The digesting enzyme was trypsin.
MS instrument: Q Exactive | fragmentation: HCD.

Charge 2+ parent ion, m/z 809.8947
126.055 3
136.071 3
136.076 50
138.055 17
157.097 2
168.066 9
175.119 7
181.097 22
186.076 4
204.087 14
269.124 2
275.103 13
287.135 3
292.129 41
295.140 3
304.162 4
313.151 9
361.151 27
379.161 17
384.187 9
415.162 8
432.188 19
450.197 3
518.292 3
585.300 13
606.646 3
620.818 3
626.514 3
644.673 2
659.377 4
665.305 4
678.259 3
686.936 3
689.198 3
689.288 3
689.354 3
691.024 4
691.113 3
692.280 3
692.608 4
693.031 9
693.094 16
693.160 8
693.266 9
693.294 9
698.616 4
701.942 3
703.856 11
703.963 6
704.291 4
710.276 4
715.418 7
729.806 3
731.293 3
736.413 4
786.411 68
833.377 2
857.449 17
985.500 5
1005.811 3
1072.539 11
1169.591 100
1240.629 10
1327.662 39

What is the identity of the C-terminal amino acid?
Arginine, written R.

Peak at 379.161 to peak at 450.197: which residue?
Observed 71.036, residue mass 71.037, matched to alanine (A).

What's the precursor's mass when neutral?
1617.775 Da [(m/z − 1.00728) × 2].

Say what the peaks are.
136.076 is imm Y; 175.119 is y1; 269.124 is int(PGN); 275.103 is b2-17; 287.135 is y2-17; 292.129 is b2; 295.140 is int(PSQ-18); 304.162 is y2; 313.151 is int(PSQ); 361.151 is b3-18; 379.161 is b3; 384.187 is int(QSAP); 432.188 is b4-18; 450.197 is b4; 518.292 is y4; 585.300 is y11^2; 620.818 is y12^2; 689.354 is y6; 786.411 is y7; 833.377 is b8; 857.449 is y8; 985.500 is y9; 1072.539 is y10; 1169.591 is y11; 1240.629 is y12; 1327.662 is y13

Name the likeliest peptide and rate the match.
1. YQSAPSQAPGNTIER - 0.99

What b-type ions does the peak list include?
b2, b3, b4 and b8.

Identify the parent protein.
Spermatogenesis-associated serine-rich protein 2 (SPATS2, Q86XZ4), residues 488 to 502.

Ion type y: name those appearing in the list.
y1, y2, y4, y6, y7, y8, y9, y10, y11, y12 and y13.

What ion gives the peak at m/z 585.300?
m/z 585.300, ion y11^2, the last 11 residues (PSQAPGNTIER), charge 2+.